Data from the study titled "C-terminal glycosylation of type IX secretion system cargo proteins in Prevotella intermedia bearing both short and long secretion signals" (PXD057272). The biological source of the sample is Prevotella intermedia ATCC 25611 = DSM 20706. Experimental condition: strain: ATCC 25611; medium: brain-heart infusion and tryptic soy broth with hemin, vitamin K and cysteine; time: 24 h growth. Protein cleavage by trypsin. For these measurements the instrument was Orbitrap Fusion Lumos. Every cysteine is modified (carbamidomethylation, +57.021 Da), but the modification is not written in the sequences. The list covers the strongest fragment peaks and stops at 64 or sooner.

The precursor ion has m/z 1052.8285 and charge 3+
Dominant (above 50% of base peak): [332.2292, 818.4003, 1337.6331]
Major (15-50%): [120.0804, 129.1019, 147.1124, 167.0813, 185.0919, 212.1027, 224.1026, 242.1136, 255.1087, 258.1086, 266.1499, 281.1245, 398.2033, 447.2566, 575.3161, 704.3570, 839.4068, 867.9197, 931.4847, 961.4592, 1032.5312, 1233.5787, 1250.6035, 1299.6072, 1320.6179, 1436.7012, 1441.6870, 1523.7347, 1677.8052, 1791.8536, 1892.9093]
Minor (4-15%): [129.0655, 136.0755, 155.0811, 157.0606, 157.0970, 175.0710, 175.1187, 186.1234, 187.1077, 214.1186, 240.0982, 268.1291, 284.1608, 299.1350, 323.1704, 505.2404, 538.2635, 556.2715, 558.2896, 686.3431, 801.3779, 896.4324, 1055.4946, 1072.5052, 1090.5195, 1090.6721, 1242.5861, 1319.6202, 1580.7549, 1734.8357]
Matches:
  SSTPSVNGTFANATGGPGSVSW(+31.99)TLNEQDSKK	doubtful
Observed mass: 3155.464 Da
Peak labels: 258.11 -> b3-18; 129.10 -> y1-18; 1233.58 -> y24-18^2; 120.08 -> imm(F); 147.11 -> y1; 1299.61 -> y25^2; 157.06 -> b2-18; 1242.59 -> y24^2; 175.07 -> b2